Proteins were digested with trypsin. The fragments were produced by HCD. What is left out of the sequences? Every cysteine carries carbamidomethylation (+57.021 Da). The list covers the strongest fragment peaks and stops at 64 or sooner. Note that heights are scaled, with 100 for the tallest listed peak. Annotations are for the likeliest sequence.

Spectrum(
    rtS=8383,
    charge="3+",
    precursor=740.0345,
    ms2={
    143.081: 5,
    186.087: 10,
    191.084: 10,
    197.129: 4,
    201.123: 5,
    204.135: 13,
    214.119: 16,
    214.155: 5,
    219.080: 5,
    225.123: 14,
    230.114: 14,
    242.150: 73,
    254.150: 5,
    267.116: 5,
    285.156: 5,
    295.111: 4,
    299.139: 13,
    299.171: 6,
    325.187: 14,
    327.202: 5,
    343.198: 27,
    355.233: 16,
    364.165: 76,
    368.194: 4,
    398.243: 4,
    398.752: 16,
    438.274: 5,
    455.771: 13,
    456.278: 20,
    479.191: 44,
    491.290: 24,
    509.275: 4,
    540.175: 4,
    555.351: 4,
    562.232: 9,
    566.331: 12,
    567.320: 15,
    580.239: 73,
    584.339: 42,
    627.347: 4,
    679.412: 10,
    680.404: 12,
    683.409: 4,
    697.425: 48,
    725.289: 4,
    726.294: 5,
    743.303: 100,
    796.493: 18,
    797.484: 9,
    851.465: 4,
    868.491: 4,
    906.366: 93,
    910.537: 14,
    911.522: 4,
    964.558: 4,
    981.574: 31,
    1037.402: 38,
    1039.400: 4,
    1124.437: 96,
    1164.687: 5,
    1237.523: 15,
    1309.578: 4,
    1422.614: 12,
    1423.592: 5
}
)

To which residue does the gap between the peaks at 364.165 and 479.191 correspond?
The difference is 115.026, which corresponds to aspartate (D), residue mass 115.027.

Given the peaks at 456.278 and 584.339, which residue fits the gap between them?
The step is 128.061; glutamine (Q) has residue mass 128.059 and matches it.

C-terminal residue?
Lysine (K)

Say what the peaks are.
int(NA) 186.09, int(SM-CO) 191.08, int(LS) 201.12, y2 204.14, int(VN) 214.12, a2 214.16, int(SM) 219.08, b2-NH3 225.12, int(TQ) 230.11, b2 242.15, int(MY-CO) 267.12, int(VNA) 285.16, int(MY) 295.11, int(NAL) 299.17, int(QLT-H2O) 325.19, int(IVN) 327.20, int(QLT) 343.20, b3 355.23, y3 364.17, int(IVNA) 398.24, b4-H2O 438.27, b4 456.28, y4 479.19, int(YTDC) 540.18, y5-H2O 562.23, b5-H2O 566.33, y5 580.24, b5 584.34, b6-H2O 679.41, b6-NH3 680.40, b6 697.43, y6-H2O 725.29, y6 743.30, b7 796.49, y7 906.37, b8 910.54, b9 981.57, y8 1037.40, y9 1124.44, y10 1237.52, y12 1422.61

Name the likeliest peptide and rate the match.
IQLTQIVNALSMYYTDCGK
Assignment confidence: 99%

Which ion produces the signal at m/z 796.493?
Assignment for m/z 796.493: b7, i.e. the first 7 residues (IQLTQIV), charge 1+.

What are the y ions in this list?
y2, y3, y4, y5, y6, y7, y8, y9, y10 and y12.